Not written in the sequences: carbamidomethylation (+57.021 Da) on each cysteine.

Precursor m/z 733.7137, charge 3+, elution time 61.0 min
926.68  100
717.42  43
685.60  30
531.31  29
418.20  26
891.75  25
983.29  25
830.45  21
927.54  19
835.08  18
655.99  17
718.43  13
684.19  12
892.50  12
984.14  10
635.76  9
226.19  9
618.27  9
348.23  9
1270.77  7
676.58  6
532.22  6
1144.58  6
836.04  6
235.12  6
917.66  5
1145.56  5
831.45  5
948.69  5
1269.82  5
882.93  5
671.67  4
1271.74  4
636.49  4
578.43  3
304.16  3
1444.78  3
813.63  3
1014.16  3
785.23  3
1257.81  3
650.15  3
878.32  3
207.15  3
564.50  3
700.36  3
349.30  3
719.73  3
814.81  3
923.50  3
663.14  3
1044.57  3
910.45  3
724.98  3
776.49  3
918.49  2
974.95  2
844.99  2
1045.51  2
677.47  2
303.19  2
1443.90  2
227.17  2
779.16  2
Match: SFLPKPPQEMDVIWLNER
Reliability: secure
Mods: none
Chemical formula: C101H155N25O28S
Calculated mass: 2198.1194 Da
Precursor error: -0.1 ppm
Explained intensity: 71%
Cleavages seen: 9 of 17
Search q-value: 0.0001
From protein: 39S ribosomal protein L28, mitochondrial (Tb06.4F7.280, Q586A2)
Location: 64-81
Species: Trypanosoma brucei
Measured neutral mass: 2198.119 Da
Stretches of unproven order: S1-F2, P4-M10, E17-R18
Assignments: 207.15 [a_2], 235.12 [b_2], 304.16 [y_2], 348.23 [b_3], 418.20 [y_3], 531.31 [y_4], 532.22 [y_4 iso1], 578.43 [b_10^2+], 618.27 [y_15^3+], 635.76 [b_11^2+], 655.99 [y_16^3+], 685.60 [b_12^2+], 700.36 [y_5-NH3], 717.42 [y_5], 718.43 [y_5 iso1], 830.45 [y_6], 831.45 [y_6 iso1], 835.08 [b_14^2+], 891.75 [b_15^2+], 926.68 [y_15^2+], 948.69 [b_16^2+], 983.29 [y_16^2+], 1044.57 [y_8], 1270.77 [b_11], 1271.74 [b_11 iso1]

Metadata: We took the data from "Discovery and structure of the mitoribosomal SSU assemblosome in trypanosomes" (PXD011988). Sample origin: Trypanosoma brucei brucei TREU927. Reduction (TCEP), alkylation (iodoacetamide), Lys-C and trypsin digestion, Sep-Pak tC18 cleanup; LC-MS/MS on LTQ Orbitrap Elite, 120,000 resolution MS1, ion trap fragmentation. The sample: strain: TREU927; material: affinity-purified mitoribosomal small subunit assembly intermediate. Protein cleavage by trypsin. The measurements were made on LTQ Orbitrap Elite. The fragment scans are low resolution (about ±0.5 m/z).